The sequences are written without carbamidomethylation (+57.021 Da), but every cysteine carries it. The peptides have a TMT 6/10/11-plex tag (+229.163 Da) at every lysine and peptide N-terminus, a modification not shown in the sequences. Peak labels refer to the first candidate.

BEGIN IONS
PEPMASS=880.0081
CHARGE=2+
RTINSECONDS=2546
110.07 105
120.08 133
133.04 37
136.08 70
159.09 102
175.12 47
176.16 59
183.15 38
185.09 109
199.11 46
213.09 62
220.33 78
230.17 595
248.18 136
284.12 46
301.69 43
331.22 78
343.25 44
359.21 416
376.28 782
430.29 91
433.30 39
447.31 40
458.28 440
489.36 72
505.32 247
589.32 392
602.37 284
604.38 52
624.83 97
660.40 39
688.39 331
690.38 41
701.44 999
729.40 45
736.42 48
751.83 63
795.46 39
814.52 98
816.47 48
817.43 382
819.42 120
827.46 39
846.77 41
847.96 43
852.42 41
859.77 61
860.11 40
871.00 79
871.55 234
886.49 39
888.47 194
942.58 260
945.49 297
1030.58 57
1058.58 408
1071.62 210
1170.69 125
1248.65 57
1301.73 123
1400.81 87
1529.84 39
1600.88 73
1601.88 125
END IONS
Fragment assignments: 230.17 [cleaved tag], 331.22 [a1], 359.21 [b1], 376.28 [y1], 430.29 [a2], 458.28 [b2], 505.32 [y2], 589.32 [b3], 604.38 [y3], 660.40 [a4], 688.39 [b4], 701.44 [y4], 814.52 [y5], 817.43 [b5], 871.00 [precursor-H2O^2+], 871.55 [y6], 888.47 [b6], 942.58 [y7], 945.49 [b7], 1030.58 [a8], 1058.58 [b8], 1071.62 [y8], 1170.69 [y9], 1301.73 [y10], 1400.81 [y11]
ID: EVMVEAGLPVEK
Chance of being right: 0.99
Runners-up: none in contention
Mods: only the fixed ones
Molecular formula: C73[13C]8H137N15[15N]2O23S
Calculated mass: 1758.0003 Da
Matched intensity: 72%
Backbone bonds with an ion: 11 of 11
Organism: Oceanidesulfovibrio marinus
Observed mass: 1758.002 Da
Residues whose order the peaks leave open: none

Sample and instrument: The sample was sourced from Oceanidesulfovibrio marinus. The protease here was trypsin. Instrument = Q Exactive Plus; fragmentation = HCD.